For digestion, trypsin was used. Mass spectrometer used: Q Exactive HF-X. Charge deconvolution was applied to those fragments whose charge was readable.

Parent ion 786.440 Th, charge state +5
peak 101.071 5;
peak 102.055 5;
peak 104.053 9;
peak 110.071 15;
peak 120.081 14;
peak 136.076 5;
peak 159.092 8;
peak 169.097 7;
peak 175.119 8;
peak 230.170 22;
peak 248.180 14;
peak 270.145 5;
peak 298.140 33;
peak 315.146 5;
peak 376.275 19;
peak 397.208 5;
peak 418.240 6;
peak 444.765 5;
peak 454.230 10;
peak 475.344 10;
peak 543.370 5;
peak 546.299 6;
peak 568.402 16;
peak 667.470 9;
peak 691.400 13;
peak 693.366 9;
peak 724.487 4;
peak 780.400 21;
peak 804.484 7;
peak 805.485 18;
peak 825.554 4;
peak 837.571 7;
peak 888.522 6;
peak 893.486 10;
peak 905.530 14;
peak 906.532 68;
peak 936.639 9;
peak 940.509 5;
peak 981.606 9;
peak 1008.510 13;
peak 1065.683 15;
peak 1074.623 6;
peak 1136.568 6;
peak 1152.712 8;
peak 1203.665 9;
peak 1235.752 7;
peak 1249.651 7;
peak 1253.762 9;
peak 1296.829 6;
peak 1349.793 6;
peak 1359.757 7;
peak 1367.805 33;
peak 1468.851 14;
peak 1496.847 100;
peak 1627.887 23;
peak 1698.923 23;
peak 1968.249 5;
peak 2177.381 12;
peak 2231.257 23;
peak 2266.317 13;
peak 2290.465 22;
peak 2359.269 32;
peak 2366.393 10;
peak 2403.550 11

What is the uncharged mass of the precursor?
3927.164 Da. Working: subtract the proton mass 1.00728 from the m/z, then multiply by 5.

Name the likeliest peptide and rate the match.
(+229.16)-K(+229.16)HLVESTNEMAPLK(+229.16)VWQLQDLSFQTAAR
Posterior probability: 0.99

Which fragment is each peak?
101.071 -> Imm-Q; 102.055 -> Imm-E; 104.053 -> Imm-M; 110.071 -> Imm-H; 120.081 -> Imm-F; 159.092 -> Imm-W; 169.097 -> internal-AP; 175.119 -> y1; 230.170 -> tag ion; 315.146 -> internal-WQ; 418.240 -> y4; 546.299 -> y5; 568.402 -> internal-PLK(+229.16); 667.470 -> internal-PLK(+229.16)V; 693.366 -> y6; 724.487 -> b2; 780.400 -> y7; 837.571 -> b3; 893.486 -> y8; 936.639 -> b4; 981.606 -> internal-PLK(+229.16)VWQ; 1008.510 -> y9; 1065.683 -> b5; 1136.568 -> y10; 1152.712 -> b6; 1235.752 -> b7-H2O; 1249.651 -> y11; 1253.762 -> b7; 1349.793 -> b8-H2O; 1367.805 -> b8; 1468.851 -> a9; 1496.847 -> b9; 1627.887 -> b10; 1698.923 -> b11; 2266.317 -> b14

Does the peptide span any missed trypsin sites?
2 missed: after K1 and K14.

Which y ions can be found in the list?
y1, y4, y5, y6, y7, y8, y9, y10 and y11.